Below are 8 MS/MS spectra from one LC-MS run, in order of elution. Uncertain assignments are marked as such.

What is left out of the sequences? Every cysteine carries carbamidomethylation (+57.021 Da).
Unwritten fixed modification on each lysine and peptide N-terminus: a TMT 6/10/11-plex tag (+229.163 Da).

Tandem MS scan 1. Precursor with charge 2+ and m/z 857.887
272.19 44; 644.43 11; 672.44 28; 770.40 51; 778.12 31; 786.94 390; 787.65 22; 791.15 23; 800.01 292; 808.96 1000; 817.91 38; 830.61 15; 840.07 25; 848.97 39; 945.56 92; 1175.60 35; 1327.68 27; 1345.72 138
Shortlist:
1. QNTAWDTETS[Phospho]PR (0.85)
Mods: phosphorylation on S10 | Elemental formula: C66[13C]4H109N19[15N]O28P | Calculated monoisotopic mass: 1713.7562 Da | Share of listed intensity explained: 63% | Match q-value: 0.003
Fragment assignments: y2 (272.19), b4 (644.43), y6-98 (672.44), y6 (770.40), p-98(2+) (808.96), b5 (830.61), p-18(2+) (848.97), b6 (945.56), b8 (1175.60), b10-98 (1345.72)

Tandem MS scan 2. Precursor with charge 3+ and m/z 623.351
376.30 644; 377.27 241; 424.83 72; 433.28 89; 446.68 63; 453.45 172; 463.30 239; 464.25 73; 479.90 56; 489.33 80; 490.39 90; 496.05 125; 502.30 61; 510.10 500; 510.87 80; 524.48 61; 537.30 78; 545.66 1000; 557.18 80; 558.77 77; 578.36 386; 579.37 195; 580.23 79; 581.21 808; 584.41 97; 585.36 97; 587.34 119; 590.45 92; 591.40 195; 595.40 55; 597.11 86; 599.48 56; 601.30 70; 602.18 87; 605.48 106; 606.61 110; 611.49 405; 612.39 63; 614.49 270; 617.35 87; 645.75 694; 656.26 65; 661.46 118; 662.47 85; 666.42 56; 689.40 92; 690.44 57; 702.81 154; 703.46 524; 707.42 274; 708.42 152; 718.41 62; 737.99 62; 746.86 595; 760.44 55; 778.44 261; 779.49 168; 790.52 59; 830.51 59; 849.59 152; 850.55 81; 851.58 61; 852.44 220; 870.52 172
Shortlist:
1. HGLPDVGLAAEDSK at M+1 (0.99)
Mods: only the fixed ones | Elemental formula: C76[13C]8H137N19[15N]2O26 | Calculated monoisotopic mass: 1866.0253 Da | Share of listed intensity explained: 59% | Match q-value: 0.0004
Fragment assignments: y1 (376.30), b7(2+) (453.45), y2 (463.30), y2 isotope (464.25), b8(2+) or y8(2+) (510.10), b3 (537.30), b9(2+) (545.66), y3 (578.36), y3 isotope (579.37), b10(2+) (581.21), b11(2+) (645.75), y4-18 (689.40), b12(2+) (702.81), y4 (707.42), y4 isotope (708.42), b13(2+) (746.86), y5-18 (760.44), y5 (778.44), y5 isotope (779.49), b6-18 (830.51), y6 (849.59), y6 isotope (850.55)

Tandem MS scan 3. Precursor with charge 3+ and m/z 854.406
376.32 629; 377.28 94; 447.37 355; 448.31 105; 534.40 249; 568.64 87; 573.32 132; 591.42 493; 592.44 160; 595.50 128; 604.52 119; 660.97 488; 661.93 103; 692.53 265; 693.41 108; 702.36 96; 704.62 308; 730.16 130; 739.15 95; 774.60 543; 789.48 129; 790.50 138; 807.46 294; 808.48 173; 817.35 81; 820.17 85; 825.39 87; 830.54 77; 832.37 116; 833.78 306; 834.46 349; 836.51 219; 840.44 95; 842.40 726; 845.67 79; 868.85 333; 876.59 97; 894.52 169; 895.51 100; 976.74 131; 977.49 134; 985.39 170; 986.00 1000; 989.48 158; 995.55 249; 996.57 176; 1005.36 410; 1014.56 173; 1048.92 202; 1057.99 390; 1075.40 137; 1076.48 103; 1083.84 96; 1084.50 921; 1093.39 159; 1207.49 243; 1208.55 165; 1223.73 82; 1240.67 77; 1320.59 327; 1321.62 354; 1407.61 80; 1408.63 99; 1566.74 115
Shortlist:
1. DDIEDGDSMISSATSDTGSAK at M+1 (0.99)
Mods: only the fixed ones | Elemental formula: C97[13C]8H172N24[15N]2O45S | Calculated monoisotopic mass: 2559.1900 Da | Share of listed intensity explained: 50% | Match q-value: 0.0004
Fragment assignments: y1 (376.32), y1 isotope (377.28), y2 (447.37), y2 isotope (448.31), y3 (534.40), b3 (573.32), y4 (591.42), y4 isotope (592.44), b10(2+) (660.97), y5 (692.53), y5 isotope (693.41), b4 (702.36), b11(2+) (704.62), b13-18(2+) (774.60), y6-18 (789.48), y6-17 (790.50), y6 (807.46), y6 isotope (808.48), b5 (817.35), b14(2+) (833.78), y7-18 (876.59), y7 (894.52), y7 isotope (895.51), b17(2+) or y18-18(2+) (985.39), b7 (989.48), y8 (995.55), y8 isotope (996.57), b20(2+) (1093.39), b9 (1207.49), b9 isotope (1208.55), y11 (1240.67), b10 (1320.59), b11 (1407.61)

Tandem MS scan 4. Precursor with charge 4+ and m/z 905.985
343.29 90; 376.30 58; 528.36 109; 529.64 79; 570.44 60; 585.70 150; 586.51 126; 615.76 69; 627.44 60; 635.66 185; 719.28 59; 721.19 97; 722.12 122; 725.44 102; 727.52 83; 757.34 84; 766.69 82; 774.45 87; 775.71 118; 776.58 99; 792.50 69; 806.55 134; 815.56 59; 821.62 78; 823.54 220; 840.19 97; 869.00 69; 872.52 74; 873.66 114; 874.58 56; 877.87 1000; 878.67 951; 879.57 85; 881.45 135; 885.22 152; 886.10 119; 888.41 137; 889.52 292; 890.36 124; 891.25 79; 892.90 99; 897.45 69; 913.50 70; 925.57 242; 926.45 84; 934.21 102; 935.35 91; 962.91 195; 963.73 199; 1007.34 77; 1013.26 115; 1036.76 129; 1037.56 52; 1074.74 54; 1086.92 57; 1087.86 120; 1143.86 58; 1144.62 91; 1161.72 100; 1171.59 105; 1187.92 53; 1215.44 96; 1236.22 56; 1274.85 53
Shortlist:
1. IPSVTSGTTSSSNTM[Oxidation]VAPTDGNPDNKPIK at M+1 (0.55)
2. IPSVTSGTTSSSNTM[Oxidation]VAPTDGN[Deamidated]PDNKPIK (0.15)
3. IPSVTSGTTSSSNTM[Oxidation]VAPTDGNPDN[Deamidated]KPIK (0.15)
Fragment assignments (best match): b1 (343.29), y1 (376.30), y5(2+) (529.64), y7(2+) (635.66), y9(2+) (721.19), b5 (727.52), b14-18(2+) (766.69), b14(2+) (775.71), b15-18(2+) (840.19), y12(2+) or y21-18(3+) (877.87), b16-18(2+) (889.52), b17(2+) (934.21), y14(2+) (962.91), y16(2+) (1086.92), y17(2+) (1143.86)

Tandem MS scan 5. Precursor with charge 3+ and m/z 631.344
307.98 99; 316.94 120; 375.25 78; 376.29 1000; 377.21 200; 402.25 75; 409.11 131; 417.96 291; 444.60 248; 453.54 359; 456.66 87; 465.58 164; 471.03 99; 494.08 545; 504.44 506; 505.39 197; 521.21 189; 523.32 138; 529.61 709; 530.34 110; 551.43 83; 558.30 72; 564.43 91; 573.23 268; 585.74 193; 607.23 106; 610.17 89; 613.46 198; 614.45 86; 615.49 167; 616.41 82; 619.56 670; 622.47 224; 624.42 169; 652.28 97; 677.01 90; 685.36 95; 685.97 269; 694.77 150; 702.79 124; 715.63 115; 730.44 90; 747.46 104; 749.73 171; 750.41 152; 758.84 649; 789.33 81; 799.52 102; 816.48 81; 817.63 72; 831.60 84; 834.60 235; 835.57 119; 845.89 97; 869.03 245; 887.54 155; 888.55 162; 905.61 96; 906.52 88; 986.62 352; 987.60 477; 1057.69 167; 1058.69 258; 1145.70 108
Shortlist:
1. LWWDGVASDQQK at M+1 (0.99)
Mods: only the fixed ones | Elemental formula: C81[13C]8H133N19[15N]2O24 | Calculated monoisotopic mass: 1890.0041 Da | Share of listed intensity explained: 52% | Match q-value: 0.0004
Fragment assignments: y3(2+) (316.94), y1 (376.29), y1 isotope (377.21), y5(2+) (417.96), y6(2+) (453.54), b6(2+) (494.08), y2 (504.44), y2 isotope (505.39), b7(2+) or b2 (529.61), b8(2+) (573.23), y3-17 (615.49), y3-17 isotope (616.41), b10(2+) (694.77), b3 (715.63), y4-17 (730.44), y4 (747.46), b11(2+) (758.84), y5-18 (816.48), y5 (834.60), y5 isotope (835.57), b5 (887.54), y6 (905.61), b6 (986.62), b7 (1057.69)

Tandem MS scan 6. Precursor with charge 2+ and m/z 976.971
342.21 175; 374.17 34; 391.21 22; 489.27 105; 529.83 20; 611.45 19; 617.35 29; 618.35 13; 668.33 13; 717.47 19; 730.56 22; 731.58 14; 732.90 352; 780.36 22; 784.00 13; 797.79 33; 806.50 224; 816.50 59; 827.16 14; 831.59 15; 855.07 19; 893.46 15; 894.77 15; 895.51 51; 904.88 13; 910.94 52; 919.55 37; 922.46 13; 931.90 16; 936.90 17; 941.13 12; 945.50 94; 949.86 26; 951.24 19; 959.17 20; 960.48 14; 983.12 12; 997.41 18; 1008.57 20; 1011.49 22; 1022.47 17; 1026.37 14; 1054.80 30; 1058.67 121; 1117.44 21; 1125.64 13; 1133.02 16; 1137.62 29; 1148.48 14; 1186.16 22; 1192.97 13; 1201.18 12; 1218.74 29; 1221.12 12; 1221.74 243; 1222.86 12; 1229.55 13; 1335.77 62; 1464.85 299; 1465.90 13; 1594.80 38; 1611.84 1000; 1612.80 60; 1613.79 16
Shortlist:
1. QETEVELYNEFPEP (0.99)
Mods: only the fixed ones | Elemental formula: C85[13C]4H130N17[15N]O31 | Calculated monoisotopic mass: 1951.9254 Da | Share of listed intensity explained: 62% | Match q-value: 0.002
Fragment assignments: y3 (342.21), y4 (489.27), b5 (816.50), y7 (895.51), b6 (945.50), b7 (1058.67), y9 (1137.62), y10-18 (1218.74), b8 (1221.74), b8 isotope (1222.86), b9 (1335.77), b10 (1464.85), b10 isotope (1465.90), b11-17 (1594.80), b11 (1611.84), b11 isotope (1612.80)

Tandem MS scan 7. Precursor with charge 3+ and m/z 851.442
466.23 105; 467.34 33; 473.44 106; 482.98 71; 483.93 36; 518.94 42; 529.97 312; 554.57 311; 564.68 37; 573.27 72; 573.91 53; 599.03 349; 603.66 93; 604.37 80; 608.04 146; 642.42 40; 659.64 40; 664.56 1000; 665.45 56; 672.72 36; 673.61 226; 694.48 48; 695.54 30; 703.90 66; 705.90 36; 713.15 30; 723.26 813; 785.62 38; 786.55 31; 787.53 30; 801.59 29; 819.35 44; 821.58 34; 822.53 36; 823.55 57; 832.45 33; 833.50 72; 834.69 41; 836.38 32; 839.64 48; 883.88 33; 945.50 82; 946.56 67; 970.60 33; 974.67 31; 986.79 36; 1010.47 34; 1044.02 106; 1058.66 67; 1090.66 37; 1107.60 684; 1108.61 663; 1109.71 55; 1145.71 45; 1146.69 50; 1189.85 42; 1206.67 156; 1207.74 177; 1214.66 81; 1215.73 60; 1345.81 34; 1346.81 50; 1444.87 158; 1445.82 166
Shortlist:
1. EEETNIISSIVPSTQDIYQR at M+1 (0.99)
Mods: only the fixed ones | Elemental formula: C107[13C]4H180N27[15N]O40 | Calculated monoisotopic mass: 2550.3016 Da | Share of listed intensity explained: 62% | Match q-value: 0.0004
Fragment assignments: y3 (466.23), y3 isotope (467.34), b6(2+) (473.44), b7(2+) (529.97), y9(2+) (554.57), y10(2+) (603.66), b10-18(2+) (664.56), b10(2+) (673.61), y5 (694.48), y12(2+) (703.90), b11(2+) (723.26), y6 (822.53), b5 (832.45), b6 (945.50), y8 (1010.47), b17(2+) (1044.02), b7 (1058.66), y9 (1107.60), b8 (1145.71), y10 (1206.67), b9-18 (1214.66), b10 (1345.81), b11 (1444.87), b11 isotope (1445.82)

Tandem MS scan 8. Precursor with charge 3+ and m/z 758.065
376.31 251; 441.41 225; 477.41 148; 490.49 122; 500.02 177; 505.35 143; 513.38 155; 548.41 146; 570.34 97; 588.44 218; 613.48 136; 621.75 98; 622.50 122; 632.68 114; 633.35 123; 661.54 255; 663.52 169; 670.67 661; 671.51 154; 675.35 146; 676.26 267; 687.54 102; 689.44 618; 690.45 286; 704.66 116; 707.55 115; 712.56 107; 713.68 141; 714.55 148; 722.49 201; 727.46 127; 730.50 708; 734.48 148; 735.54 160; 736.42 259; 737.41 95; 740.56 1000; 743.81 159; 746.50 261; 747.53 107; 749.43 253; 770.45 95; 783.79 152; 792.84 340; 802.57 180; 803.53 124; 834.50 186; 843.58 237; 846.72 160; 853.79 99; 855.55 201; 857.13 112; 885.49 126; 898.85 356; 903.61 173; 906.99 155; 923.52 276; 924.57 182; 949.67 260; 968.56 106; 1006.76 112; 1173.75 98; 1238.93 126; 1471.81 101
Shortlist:
1. IAVYSCPFDGMITE[Dehydrated]TK (0.75)
2. IAVYSCPFDGMITET[Dehydrated]K (0.10)
3. IAVYSCPFDGMIT[Dehydrated]ETK (0.05)
Fragment assignments (best match): y1 (376.31), y2 (477.41), b3 (513.38), y3-18 (570.34), y3 (588.44), b10-18(2+) (661.54), b10(2+) (670.67), y10(2+) (675.35), y4 (689.44), y4 isotope (690.45), y11-18(2+) or b5-17 (746.50), b12(2+) (792.84), y5 (802.57), b14(2+) (898.85), b6 (923.52), b6 isotope (924.57)

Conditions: Species sampled: Homo sapiens. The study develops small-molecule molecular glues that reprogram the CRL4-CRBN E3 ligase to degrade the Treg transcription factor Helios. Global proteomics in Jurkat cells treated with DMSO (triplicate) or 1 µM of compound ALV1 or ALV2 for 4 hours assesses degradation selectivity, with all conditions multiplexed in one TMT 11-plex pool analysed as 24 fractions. Sample conditions: run type: fraction series; strain: Jurkat; material: cells; health: T-cell acute lymphoblastic leukemia cell line; time: 4 hours; tmt channels: vehicle (DMSO) x3, ALV1 1 µM, ALV2 1 µM; fraction: 11. Enzyme used for proteolysis: trypsin. For these measurements the instrument was Orbitrap Fusion Lumos and fragmentation was done by CID. MS2 resolution: low (0.5 m/z tolerance).